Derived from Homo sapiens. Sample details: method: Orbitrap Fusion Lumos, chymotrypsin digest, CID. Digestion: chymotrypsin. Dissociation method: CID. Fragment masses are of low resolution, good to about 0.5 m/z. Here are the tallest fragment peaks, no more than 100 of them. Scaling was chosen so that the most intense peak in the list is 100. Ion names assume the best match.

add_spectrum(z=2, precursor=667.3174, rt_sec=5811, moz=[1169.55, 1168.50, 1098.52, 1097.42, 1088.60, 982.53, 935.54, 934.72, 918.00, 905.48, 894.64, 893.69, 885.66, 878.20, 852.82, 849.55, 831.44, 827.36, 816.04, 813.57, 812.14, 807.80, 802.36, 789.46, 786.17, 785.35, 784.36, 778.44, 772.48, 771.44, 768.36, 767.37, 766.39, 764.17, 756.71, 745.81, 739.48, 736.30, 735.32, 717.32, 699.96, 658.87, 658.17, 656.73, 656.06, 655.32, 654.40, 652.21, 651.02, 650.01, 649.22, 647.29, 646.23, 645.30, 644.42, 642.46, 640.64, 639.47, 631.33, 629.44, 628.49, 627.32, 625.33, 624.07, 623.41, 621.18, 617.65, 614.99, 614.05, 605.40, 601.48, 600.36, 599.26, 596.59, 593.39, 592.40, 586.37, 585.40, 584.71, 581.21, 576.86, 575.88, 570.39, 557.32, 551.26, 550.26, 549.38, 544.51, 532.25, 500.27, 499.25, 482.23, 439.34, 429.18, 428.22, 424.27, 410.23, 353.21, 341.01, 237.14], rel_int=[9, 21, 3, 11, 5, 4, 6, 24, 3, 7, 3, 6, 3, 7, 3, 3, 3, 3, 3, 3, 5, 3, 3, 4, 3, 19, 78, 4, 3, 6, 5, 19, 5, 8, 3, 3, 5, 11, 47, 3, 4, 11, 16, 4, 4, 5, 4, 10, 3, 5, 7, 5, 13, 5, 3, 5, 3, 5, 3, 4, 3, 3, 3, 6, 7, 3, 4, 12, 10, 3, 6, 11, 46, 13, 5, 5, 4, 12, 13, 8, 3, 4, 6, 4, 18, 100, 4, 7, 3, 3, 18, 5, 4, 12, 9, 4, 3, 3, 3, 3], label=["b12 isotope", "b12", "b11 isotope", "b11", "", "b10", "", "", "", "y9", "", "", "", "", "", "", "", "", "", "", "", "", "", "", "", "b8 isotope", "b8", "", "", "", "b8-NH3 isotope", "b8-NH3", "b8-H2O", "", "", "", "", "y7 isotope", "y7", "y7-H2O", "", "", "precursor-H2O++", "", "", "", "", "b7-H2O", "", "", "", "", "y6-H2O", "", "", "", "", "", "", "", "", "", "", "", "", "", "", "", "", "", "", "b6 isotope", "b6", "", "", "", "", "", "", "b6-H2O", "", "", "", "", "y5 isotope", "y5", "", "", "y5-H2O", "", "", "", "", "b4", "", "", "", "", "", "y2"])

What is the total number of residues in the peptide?
Length: 13 residues.

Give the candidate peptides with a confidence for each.
ALDEGIANPTDAF
Assignment confidence: 99%

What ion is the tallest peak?
What appears at m/z 550.26 is y5, namely the last 5 residues (PTDAF), charge 1+.

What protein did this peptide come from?
Aminoacylase-1 (ACY1, Q03154), residues 172 to 184.

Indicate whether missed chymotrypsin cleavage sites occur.
Cleavage was missed after L2, for a total of 1.